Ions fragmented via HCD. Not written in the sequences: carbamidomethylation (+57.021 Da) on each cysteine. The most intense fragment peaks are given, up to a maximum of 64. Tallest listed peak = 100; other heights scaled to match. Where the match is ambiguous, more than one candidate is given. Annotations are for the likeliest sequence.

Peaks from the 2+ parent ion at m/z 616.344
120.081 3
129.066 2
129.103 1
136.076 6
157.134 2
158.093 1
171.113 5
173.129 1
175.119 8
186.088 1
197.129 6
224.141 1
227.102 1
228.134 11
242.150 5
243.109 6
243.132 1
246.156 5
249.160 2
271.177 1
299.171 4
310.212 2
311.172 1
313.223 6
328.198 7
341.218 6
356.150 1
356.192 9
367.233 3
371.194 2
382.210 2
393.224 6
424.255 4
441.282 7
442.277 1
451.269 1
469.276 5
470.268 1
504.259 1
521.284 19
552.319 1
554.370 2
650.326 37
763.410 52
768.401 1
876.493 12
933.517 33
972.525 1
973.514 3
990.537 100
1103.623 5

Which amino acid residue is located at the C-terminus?
R (arginine).

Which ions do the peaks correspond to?
990.537 y9+
763.410 y6+
650.326 y5+
933.517 y8+
521.284 y4+
876.493 y7+
228.134 internal IGG
356.192 b5+
175.119 y1+
441.282 a6+
328.198 a5+
393.224 y3+
341.218 internal IGGL
242.150 b3+
246.156 y2+
171.113 internal IG
1103.623 y10+
469.276 b6+
299.171 b4+
120.081 imm(F)
973.514 y9-NH3+
129.066 b2+
371.194 internal LEQ
382.210 y6++
504.259 y4-NH3+
972.525 y9-H2O+
451.269 b6-H2O+
224.141 b3-H2O+
552.319 y10++
243.132 internal LE
271.177 a4+
158.093 y1-NH3+

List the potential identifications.
1. GAIGGLLEQFAR, probability 99%